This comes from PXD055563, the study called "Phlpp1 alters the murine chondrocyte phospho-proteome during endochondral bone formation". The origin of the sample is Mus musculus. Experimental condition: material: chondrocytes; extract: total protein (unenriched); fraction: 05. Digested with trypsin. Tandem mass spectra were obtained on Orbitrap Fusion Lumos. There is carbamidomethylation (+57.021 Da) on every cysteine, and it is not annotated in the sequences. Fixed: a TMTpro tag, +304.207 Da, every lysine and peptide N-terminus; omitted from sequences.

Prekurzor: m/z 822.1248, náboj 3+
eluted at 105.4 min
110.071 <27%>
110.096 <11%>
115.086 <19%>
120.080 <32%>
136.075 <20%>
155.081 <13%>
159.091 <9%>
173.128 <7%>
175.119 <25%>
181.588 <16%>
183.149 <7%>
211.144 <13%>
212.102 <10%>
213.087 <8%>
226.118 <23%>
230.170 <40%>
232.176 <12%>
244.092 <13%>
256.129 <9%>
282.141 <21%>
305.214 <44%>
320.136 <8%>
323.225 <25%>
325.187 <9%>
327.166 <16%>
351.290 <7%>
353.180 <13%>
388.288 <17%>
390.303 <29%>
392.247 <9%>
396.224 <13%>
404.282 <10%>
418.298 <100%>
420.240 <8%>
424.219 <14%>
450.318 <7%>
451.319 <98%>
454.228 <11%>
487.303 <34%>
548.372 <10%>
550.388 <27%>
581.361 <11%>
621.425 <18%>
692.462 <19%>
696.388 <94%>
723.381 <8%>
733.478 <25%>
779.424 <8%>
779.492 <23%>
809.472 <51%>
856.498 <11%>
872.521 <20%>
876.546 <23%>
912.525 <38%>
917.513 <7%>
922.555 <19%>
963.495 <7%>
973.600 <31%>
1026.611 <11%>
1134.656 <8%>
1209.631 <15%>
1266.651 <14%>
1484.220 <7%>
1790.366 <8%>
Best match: IYDILGDDGPQPPSAAVK 99%
PTMs: only the fixed ones
Elemental formula: C99[13C]14H180N22[15N]4O34
Precursor mass error: +0.8 ppm
Bond coverage: 14 of 17
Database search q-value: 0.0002
Source protein: Erbin (Erbin, Q80TH2)
Residues: 880-897
Neutral mass: 2463.353 Da
Residues whose order the peaks leave open: G6-D8, P10-Q11
Ion assignments: 451.319 y1 +K | 550.388 y2 +V | 621.425 y3 +A | 692.462 y4 +A | 779.492 y5 +S | 876.546 y6 +P | 973.600 y7 +P | 487.303 y7^2 | 418.298 b1 +I | 581.361 b2 +Y | 696.388 b3 +D | 809.472 b4 +I | 922.555 b5 +L | 1209.631 b8 +GDD | 1266.651 b9 +G | 390.303 a1 | 155.081 internal-GP | 226.118 internal-PQ | 256.129 internal-PSA | 327.166 internal-PSAA | 353.180 internal-PPSA | 424.219 internal-PPSAA | 136.075 Imm-Y | 305.214 whole tag